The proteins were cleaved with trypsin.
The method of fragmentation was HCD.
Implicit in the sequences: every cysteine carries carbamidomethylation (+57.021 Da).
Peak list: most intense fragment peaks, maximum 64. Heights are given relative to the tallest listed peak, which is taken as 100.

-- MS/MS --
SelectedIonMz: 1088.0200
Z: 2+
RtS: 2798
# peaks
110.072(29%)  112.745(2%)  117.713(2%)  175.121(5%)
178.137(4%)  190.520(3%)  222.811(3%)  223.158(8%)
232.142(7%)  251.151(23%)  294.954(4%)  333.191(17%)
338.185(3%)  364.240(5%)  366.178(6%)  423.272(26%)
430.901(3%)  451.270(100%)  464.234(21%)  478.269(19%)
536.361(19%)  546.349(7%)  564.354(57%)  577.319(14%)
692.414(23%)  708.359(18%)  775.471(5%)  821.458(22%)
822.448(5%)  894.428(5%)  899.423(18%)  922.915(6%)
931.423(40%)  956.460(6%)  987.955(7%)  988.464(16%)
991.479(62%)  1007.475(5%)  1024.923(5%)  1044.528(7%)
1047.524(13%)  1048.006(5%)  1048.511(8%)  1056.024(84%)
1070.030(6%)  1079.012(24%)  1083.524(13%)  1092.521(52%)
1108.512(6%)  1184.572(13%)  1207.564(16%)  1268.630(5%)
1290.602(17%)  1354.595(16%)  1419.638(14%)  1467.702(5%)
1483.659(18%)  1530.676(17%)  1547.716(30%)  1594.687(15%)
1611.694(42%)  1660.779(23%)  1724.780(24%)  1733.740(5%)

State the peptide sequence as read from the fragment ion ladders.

The precursor, m/z 1088.0200 with charge state 2+, has neutral mass 2174.025 Da.

y-ion series, C-terminus onward, starting at 19.018 (water plus a proton):
y1 175.121: +156.103 = R
y2 232.142: +57.021 = G
y3 333.191: +101.049 = T
y4 464.234: +131.043 = M
y5 577.319: +113.085 = L/I
y6 708.359: +131.040 = M
y? 894.428: +186.069 = a gap that may be W, or A + D, or E + G (this step gives no order)
y? 991.479: +97.051 = P
y? 1092.521: +101.042 = T
y? 1207.564: +115.043 = D
y? 1354.595: +147.031 = M(+15.99)
y? 1611.694: +257.099 = a gap that may be A + W, or C(+57.02) + P, or E + Q (this step gives no order)
y? 1724.780: +113.086 = L/I
What is left from the last y ion to MH+: 450.25 = an unresolved gap

Reading the b ions from the N-terminus, with a proton (1.007) as the start:
b? 451.270: +450.263 = an unresolved gap
b? 564.354: +113.084 = L/I
b? 692.414: +128.060 = Q
b? 821.458: +129.044 = E
b? 1083.524: +262.066 = a gap that may be D + M(+15.99), or M + M (this step gives no order)
b? 1184.572: +101.048 = T
b? 1467.702: +283.130 = a gap that may be P + W (this step gives no order)

The steps fix {450.263}LQEM[+15.9949]DTP{186.069}MLMTGR, where a mass stands for residues that they leave open. L stands for leucine or isoleucine, which have the same mass.

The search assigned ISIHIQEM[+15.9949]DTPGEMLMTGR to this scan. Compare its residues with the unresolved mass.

450.263: ISIH, 450.259 by calculation
186.069: GE, 186.064 by calculation
Peptide mass: 2174.017 Da (calculated).

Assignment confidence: firm
Interpreted peaks:
ion	m/z
Imm-H	110.072
y1	175.121
internal-IH-28	223.158
y2	232.142
internal-IH	251.151
y3	333.191
internal-SIH	338.185
internal-IHI	364.240
a4	423.272
b4	451.270
y4	464.234
a5	536.361
b5-18	546.349
b5	564.354
y5	577.319
b6	692.414
y6	708.359
b7	821.458
y8	894.428
y16-64^2+	899.423
y16-17^2+	922.915
y16^2+	931.423
y9	991.479
prec-64^2+	1056.024
prec-18^2+	1079.012
b9	1083.524
y10	1092.521
b10	1184.572
y11	1207.564
y12	1354.595
y13-64	1419.638
b13	1467.702
y14	1611.694
y15-64	1660.779
y15	1724.780